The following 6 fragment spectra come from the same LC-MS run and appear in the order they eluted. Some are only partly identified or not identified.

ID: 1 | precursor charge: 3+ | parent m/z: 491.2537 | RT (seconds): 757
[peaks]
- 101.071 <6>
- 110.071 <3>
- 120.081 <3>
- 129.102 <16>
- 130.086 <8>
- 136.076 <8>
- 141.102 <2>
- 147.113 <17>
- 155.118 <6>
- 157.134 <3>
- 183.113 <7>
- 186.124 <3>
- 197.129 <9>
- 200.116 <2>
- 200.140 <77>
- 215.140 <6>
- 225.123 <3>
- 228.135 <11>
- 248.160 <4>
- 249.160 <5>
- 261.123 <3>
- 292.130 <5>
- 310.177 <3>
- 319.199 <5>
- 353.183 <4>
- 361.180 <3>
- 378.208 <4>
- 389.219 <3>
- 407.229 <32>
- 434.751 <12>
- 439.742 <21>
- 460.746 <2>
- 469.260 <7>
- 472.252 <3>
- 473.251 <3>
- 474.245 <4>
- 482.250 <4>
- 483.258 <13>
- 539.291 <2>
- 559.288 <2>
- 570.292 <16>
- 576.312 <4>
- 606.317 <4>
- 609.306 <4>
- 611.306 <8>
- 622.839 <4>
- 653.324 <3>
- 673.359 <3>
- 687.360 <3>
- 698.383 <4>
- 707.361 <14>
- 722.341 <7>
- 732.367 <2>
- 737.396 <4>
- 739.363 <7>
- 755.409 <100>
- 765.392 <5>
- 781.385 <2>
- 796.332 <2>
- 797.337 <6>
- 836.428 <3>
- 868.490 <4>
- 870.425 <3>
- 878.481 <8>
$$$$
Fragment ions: 147.11 = y1, 539.29 = y4, 653.32 = y5, 228.14 = b2, 129.10 = y1-H2O, 130.09 = y1-NH3, 200.14 = a2, 101.07 = immonium Q, 110.07 = immonium H, 120.08 = immonium F, 136.08 = immonium Y
Proposed peptide: INHFAHVNYTQK
Confidence: 90%
Chemical formula: C67H98N20O18
Explained intensity: 28%
Bond coverage: 4 of 11
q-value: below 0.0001
Source protein: Xylulokinase (Celly_3094, F0RDG9)
Protein positions: 283-294
Organism: Cellulophaga lytica
Measured neutral mass: 1470.739 Da
Looks chimeric with: NIGKYPYK [z=2] - 310.18 = y2, 407.23 = y3, 570.29 = y4, 576.31 = b5, 698.38 = y5, 755.41 = y6, 836.43 = b7, 868.49 = y7

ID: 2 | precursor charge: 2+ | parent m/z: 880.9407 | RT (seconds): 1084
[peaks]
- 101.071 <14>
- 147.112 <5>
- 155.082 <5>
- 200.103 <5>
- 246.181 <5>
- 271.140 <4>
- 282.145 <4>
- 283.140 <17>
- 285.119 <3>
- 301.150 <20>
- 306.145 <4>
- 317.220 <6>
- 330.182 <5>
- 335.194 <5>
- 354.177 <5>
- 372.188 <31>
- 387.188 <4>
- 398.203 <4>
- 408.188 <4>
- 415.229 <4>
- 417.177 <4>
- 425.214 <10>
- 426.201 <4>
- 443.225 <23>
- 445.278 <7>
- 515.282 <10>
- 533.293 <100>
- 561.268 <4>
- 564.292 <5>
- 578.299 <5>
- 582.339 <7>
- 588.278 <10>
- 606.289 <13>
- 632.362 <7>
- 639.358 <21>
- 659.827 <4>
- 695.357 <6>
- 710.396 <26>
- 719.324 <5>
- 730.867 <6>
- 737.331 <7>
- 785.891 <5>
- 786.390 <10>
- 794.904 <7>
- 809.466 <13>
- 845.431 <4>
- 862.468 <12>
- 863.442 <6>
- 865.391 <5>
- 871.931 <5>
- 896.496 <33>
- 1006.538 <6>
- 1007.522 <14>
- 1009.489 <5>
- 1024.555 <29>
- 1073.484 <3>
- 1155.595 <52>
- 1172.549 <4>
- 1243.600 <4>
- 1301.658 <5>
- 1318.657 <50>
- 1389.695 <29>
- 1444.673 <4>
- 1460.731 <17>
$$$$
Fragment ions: 147.11 = y1, 246.18 = y2, 317.22 = y3, 445.28 = y4, 582.34 = y5, 639.36 = y6, 710.40 = y7, 809.47 = y8, 896.50 = y9, 1024.56 = y10, 1155.60 = y11, 578.30 = y11²⁺, 1318.66 = y12, 659.83 = y12²⁺, 1389.70 = y13, 695.36 = y13²⁺, 1460.73 = y14, 730.87 = y14²⁺, 794.90 = y15²⁺, 845.43 = y16²⁺, 301.15 = b3, 372.19 = b4, 443.23 = b5, 606.29 = b6, 737.33 = b7, 865.39 = b8, 1444.67 = b14, 1006.54 = y10-H2O, 1007.52 = y10-NH3, 785.89 = y15-H2O²⁺, 786.39 = y15-NH3²⁺, 155.08 = b2-H2O, 283.14 = b3-H2O, 354.18 = b4-H2O, 425.21 = b5-H2O, 426.20 = b5-NH3, 588.28 = b6-H2O, 719.32 = b7-H2O, 415.23 = a5, 871.93 = p-H2O²⁺, 200.10 = internal QA, 271.14 = internal QAA, 306.15 = internal AAY, 101.07 = immonium Q
Proposed peptide: ATQAAYMQSVAGHQAVK
Confidence: 99%
Chemical formula: C75H121N23O24S
Explained intensity: 74%
Bond coverage: 16 of 16
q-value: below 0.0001
Source protein: RND efflux system, outer membrane lipoprotein, NodT family (Celly_2347, F0RGW2)
Protein positions: 160-176
Organism: Cellulophaga lytica
Measured neutral mass: 1759.867 Da

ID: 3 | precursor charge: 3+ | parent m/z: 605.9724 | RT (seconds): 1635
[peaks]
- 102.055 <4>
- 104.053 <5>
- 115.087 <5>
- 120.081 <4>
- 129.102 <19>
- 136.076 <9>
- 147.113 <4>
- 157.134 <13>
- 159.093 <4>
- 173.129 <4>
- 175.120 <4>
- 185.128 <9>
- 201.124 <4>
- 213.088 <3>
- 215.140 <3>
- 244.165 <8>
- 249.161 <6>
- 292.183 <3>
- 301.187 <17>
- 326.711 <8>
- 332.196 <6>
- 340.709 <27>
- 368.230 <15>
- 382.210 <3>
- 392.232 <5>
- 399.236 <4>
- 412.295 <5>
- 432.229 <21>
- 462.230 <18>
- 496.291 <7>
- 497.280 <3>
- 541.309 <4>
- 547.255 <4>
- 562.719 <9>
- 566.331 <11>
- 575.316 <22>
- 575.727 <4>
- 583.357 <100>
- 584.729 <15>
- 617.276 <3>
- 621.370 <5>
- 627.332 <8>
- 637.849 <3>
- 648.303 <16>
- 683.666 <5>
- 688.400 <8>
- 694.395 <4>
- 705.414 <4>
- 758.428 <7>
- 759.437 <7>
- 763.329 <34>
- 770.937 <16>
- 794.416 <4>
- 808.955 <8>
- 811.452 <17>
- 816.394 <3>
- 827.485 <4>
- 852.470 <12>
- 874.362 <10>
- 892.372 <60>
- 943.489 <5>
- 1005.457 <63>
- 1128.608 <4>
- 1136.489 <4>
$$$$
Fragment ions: 147.11 = y1, 244.17 = y2, 301.19 = y3, 432.23 = y4, 547.26 = y5, 648.30 = y6, 763.33 = y7, 892.37 = y8, 1005.46 = y9, 1136.49 = y10, 617.28 = y11²⁺, 816.39 = y15²⁺, 185.13 = b2, 412.30 = b4, 583.36 = b6, 292.18 = b6²⁺, 340.71 = b7²⁺, 811.45 = b8, 129.10 = y1-H2O, 874.36 = y8-H2O, 566.33 = b6-NH3, 332.20 = b7-NH3²⁺, 794.42 = b8-NH3, 157.13 = a2, 399.24 = internal KVGN, 102.06 = immonium E, 104.05 = immonium M
Proposed peptide: ALKVGNPMLEDTDMGPK
Confidence: 99%
Chemical formula: C77H130N20O26S2
Explained intensity: 65%
Bond coverage: 13 of 16
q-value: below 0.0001
Source protein: Lactaldehyde dehydrogenase (Celly_0411, F0RIC0)
Protein positions: 311-327
Organism: Cellulophaga lytica
Measured neutral mass: 1814.895 Da

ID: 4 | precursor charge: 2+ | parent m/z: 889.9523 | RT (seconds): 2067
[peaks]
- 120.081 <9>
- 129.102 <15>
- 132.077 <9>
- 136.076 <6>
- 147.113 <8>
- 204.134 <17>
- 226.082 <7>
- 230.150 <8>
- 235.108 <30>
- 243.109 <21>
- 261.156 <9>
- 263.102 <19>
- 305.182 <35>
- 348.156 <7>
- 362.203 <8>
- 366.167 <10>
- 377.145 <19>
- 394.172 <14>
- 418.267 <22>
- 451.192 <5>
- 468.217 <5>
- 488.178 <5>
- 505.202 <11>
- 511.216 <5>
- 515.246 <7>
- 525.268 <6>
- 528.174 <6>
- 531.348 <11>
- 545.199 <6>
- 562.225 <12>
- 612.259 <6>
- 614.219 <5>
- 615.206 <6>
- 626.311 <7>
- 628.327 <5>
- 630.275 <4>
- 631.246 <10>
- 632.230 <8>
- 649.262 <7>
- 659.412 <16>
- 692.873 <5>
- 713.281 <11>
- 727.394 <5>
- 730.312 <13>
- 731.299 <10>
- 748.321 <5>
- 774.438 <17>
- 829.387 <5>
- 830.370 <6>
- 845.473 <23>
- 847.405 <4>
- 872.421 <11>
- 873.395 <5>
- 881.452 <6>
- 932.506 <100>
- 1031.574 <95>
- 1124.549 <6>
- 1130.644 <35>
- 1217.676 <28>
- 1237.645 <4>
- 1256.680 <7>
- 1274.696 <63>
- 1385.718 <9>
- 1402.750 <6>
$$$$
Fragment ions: 147.11 = y1, 204.13 = y2, 305.18 = y3, 418.27 = y4, 531.35 = y5, 659.41 = y6, 774.44 = y7, 845.47 = y8, 932.51 = y9, 1031.57 = y10, 1130.64 = y11, 1217.68 = y12, 1274.70 = y13, 1402.75 = y14, 263.10 = b2, 377.15 = b3, 505.20 = b4, 562.23 = b5, 649.26 = b6, 748.32 = b7, 847.41 = b8, 129.10 = y1-H2O, 1256.68 = y13-H2O, 1385.72 = y14-NH3, 692.87 = y14-H2O²⁺, 488.18 = b4-NH3, 545.20 = b5-NH3, 631.25 = b6-H2O, 632.23 = b6-NH3, 730.31 = b7-H2O, 731.30 = b7-NH3, 829.39 = b8-H2O, 830.37 = b8-NH3, 235.11 = a2, 243.11 = internal NQ, 120.08 = immonium F
Proposed peptide: DFNQGSVVSADQLLTGK
Confidence: 99%
Chemical formula: C76H123N21O28
Explained intensity: 79%
Bond coverage: 15 of 16
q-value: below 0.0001
Source protein: TonB-dependent receptor plug (Celly_2429, F0RHI0)
Protein positions: 128-144
Organism: Cellulophaga lytica
Measured neutral mass: 1777.890 Da

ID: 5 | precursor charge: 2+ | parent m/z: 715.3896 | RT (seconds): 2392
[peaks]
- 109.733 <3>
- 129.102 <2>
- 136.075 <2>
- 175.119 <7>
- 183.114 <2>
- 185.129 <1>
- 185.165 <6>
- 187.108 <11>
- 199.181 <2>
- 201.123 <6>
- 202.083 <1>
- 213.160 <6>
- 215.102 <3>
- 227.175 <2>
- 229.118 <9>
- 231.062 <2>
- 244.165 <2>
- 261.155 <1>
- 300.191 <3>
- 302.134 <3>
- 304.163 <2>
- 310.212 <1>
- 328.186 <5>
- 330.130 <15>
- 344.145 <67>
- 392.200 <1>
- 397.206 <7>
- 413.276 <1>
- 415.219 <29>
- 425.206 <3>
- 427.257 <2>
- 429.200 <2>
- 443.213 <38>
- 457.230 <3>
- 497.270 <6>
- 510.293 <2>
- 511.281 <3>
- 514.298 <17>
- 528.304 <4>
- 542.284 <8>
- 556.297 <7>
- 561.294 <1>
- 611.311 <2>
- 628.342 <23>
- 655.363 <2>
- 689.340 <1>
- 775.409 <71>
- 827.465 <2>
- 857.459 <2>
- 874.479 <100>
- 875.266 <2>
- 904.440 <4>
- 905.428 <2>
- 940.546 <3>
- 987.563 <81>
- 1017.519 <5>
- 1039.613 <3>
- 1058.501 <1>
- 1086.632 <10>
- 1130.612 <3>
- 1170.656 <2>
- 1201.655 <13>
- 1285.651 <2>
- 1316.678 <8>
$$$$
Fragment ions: 175.12 = y1, 304.16 = y2, 514.30 = y4, 628.34 = y5, 775.41 = y6, 874.48 = y7, 987.56 = y8, 1086.63 = y9, 1201.66 = y10, 1316.68 = y11, 229.12 = b2, 344.15 = b3, 443.21 = b4, 556.30 = b5, 655.36 = b6, 497.27 = y4-NH3, 611.31 = y5-NH3, 857.46 = y7-NH3, 425.21 = b4-H2O, 201.12 = a2, 415.22 = a4, 528.30 = a5, 185.17 = internal VI-CO, 187.11 = internal DV-CO, 213.16 = internal VI, 215.10 = internal DV, 231.06 = internal DD, 328.19 = internal DVI, 330.13 = internal DDV, 427.26 = internal DVIV
Proposed peptide: IDDVIVFNPLER
Confidence: 99%
Chemical formula: C65H104N16O20
Explained intensity: 87%
Bond coverage: 10 of 11
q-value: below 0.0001
Source protein: ATPase AAA-2 domain protein (Celly_2413, F0RHG4)
Protein positions: 739-750
Organism: Cellulophaga lytica
Measured neutral mass: 1428.765 Da

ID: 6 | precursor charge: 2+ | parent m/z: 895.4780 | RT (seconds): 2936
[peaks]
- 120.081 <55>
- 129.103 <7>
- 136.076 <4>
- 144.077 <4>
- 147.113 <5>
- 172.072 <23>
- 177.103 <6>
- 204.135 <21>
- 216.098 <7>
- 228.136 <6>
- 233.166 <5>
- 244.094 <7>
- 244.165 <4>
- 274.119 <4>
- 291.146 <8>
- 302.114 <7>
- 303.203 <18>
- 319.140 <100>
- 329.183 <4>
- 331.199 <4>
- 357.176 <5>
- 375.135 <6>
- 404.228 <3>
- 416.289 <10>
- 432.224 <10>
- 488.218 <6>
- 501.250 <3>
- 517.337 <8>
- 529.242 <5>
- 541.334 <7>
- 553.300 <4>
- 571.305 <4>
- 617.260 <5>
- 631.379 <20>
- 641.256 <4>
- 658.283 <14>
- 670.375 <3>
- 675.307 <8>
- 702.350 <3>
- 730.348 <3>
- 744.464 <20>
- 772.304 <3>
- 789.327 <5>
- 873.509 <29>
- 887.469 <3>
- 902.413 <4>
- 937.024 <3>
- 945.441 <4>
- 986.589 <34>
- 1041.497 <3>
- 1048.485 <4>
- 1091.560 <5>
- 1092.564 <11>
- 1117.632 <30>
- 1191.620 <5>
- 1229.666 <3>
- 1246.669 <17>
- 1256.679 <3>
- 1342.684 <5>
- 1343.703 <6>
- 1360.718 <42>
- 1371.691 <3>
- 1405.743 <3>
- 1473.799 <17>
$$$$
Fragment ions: 147.11 = y1, 1091.56 = y9, 216.10 = b2, 129.10 = y1-H2O, 120.08 = immonium F
Proposed peptide: NTGLTIVPLNMFLNDK
Confidence: 45%
Measured neutral mass: 1788.941 Da

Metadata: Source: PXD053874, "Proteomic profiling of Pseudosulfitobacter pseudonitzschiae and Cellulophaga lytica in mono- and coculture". The study's record names Cellulophaga lytica and Pseudosulfitobacter pseudonitzschiae. Sample details: material: cells from agar colonies; medium: RMAR agar (1.2% agar). Enzymatic digestion was performed using trypsin. The measurements used Orbitrap Exploris 480 as the mass spectrometer and HCD for fragmentation.